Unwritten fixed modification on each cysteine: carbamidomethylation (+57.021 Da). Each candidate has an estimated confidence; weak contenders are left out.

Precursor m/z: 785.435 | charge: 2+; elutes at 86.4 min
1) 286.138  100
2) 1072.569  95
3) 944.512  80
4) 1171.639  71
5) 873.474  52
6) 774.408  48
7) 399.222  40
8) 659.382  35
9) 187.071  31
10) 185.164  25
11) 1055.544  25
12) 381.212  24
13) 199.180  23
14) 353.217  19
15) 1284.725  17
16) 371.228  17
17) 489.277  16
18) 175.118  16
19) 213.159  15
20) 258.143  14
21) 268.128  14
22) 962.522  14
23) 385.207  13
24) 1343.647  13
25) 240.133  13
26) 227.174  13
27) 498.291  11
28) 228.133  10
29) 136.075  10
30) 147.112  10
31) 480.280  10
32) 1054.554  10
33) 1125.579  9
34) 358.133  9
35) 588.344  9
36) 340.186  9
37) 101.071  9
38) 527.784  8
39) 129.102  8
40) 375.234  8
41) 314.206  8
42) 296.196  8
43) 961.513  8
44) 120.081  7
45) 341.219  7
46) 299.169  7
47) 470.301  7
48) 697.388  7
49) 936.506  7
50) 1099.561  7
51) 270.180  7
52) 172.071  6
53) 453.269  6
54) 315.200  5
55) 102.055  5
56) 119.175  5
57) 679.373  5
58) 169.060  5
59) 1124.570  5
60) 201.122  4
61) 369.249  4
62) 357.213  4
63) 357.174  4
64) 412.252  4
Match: EGVIVQAVDAVNSIR
ID confidence: 0.99
Runners-up: none close
Modifications: none | Elemental formula: C67H116N20O23 | Theoretical neutral mass: 1568.8522 Da | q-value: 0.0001 | From protein: Auxin transport protein BIG (AXG93_4324s1370, A0A176VZX8) | Species: Marchantia polymorpha | Residues the ladder does not order: E1-G2, S13-I14
Peak annotations: 101.071 is Q immonium, 102.055 is a1, 169.060 is b2-H2O, 175.118 is y1, 185.164 is internal-VI-CO, 187.071 is b2, 201.122 is internal-SI, 213.159 is internal-VI, 228.133 is internal-VQ, 258.143 is a3, 268.128 is b3-H2O, 270.180 is internal-GVI, 286.138 is b3, 299.169 is internal-VQA, 341.219 is internal-IVQ, 357.174 is internal-AVDA, 369.249 is internal-GVIV, 371.228 is a4, 375.234 is y3, 381.212 is b4-H2O, 385.207 is internal-VDAV, 399.222 is b4, 412.252 is internal-IVQA, 480.280 is b5-H2O, 489.277 is y4, 498.291 is b5, 527.784 is y10-H2O(2+), 588.344 is y5, 659.382 is y6, 679.373 is b7-H2O, 697.388 is b7, 774.408 is y7, 873.474 is y8, 944.512 is y9, 1054.554 is y10-H2O, 1055.544 is y10-NH3, 1072.569 is y10, 1171.639 is y11, 1284.725 is y12

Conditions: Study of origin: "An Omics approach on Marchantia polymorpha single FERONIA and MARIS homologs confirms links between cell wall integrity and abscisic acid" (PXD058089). In terms of species, the sample is from Marchantia polymorpha. Digestion of the proteins employed trypsin. These are HCD spectra acquired on Q Exactive Plus.